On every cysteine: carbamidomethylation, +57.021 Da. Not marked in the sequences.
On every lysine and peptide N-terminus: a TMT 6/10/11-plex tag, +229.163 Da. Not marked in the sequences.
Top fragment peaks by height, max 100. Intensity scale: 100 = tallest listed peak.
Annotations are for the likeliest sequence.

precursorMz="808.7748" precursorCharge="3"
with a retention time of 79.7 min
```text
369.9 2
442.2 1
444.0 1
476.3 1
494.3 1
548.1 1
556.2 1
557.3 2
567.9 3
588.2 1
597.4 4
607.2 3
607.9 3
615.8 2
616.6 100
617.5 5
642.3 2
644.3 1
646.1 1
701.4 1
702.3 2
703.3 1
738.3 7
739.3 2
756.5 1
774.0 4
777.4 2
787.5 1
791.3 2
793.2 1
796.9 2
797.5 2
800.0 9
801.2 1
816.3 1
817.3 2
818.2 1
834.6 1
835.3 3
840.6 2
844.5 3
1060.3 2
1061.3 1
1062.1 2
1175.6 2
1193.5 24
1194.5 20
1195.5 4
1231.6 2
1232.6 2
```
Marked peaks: 738.3: y5; 567.9: y9++; 616.6: y10++ +P; 1193.5: b9; 597.4: b9++; 607.2: y10-H2O++; 1194.5: b9 13C
Candidates, best first:
* EGPEPPEEVPPPTTPPAPK [probable, 90%]
Modified residues: only the fixed ones
Molecular formula: C105[13C]8H176N22[15N]2O34
Theoretical neutral mass: 2423.2990 Da
Error: +1.5 ppm
Share of listed intensity explained: 65%
Backbone bonds with an ion: 3 of 18
Source protein: Protein PRRC2A (Prrc2a, Q7TSC1)
Protein positions: 596-614
Taxon: Mus musculus
Measured neutral mass: 2423.303 Da
Order taken from the database: E1-V9, P11-T14, P15-K19

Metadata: Sample source (organism): Mus musculus. For digestion, trypsin was used. Fragmentation | CID. Expect fragment mass errors of up to 0.5 m/z.